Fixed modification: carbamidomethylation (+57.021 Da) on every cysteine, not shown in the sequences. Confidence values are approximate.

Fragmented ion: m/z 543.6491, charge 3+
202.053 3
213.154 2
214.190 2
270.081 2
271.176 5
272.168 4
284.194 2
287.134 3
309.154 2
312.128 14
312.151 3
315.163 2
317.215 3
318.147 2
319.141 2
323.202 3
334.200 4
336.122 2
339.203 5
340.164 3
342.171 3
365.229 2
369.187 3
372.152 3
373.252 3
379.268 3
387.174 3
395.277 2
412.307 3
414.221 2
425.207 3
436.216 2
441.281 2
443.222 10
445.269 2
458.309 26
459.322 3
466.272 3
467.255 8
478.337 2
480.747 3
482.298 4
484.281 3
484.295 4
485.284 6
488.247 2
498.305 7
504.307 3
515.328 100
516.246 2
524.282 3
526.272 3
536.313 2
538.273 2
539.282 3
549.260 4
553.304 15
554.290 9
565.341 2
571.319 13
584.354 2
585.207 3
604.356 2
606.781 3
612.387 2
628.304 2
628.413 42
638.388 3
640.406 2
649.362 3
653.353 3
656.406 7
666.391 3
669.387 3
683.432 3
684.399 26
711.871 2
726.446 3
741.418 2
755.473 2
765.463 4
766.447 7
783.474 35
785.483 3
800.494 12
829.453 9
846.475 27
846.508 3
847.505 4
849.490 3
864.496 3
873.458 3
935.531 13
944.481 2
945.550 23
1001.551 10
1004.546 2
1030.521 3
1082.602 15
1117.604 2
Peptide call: KINQSIVW(diox)IGGILR (probable, 90%)
Chemical formula: C74H125N21O20; Monoisotopic mass: 1627.9410 Da; Precursor error: -9.5 ppm; Share of listed intensity explained: 63%; Bond coverage: 7 of 13; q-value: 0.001; Protein: Proteoglycan 3 (Prg3, Q9JL95); Precursor neutral mass: 1627.925 Da; Stretches of unproven order: K1-Q4, G11-R14
What each peak is: 214.190 -> a(2)+, 271.176 -> y(2)-NH3+, 284.194 -> internal GIL, 318.147 -> internal VW(diox), 339.203 -> b(3)-NH3+, 441.281 -> y(4)-NH3+, 443.222 -> internal INQS, 458.309 -> y(4)+, 466.272 -> b(4)-H2O+, 467.255 -> b(4)-NH3+, 484.295 -> b(4)+, 488.247 -> internal VW(diox)IG, 498.305 -> y(5)-NH3+, 515.328 -> y(5)+, 553.304 -> b(5)-H2O+, 554.290 -> b(5)-NH3+, 571.319 -> b(5)+, 628.413 -> y(6)+, 656.406 -> a(6)+, 666.391 -> b(6)-H2O+, 684.399 -> b(6)+, 755.473 -> a(7)+, 765.463 -> b(7)-H2O+, 766.447 -> b(7)-NH3+, 783.474 -> b(7)+, 829.453 -> y(7)-NH3+, 846.475 -> y(7)+, 945.550 -> y(8)+, 1001.551 -> b(8)+

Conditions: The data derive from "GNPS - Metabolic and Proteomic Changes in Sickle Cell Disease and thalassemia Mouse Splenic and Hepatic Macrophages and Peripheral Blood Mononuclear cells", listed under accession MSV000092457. Sample: Mus musculus. The sample: material: spleen macrophages; health: beta-thalassemia; genotype: Hbbth3/+ (heterozygous beta1/beta2 globin deletion). Enzymatic digestion was performed using trypsin. Spectra were acquired on timsTOF Pro 2.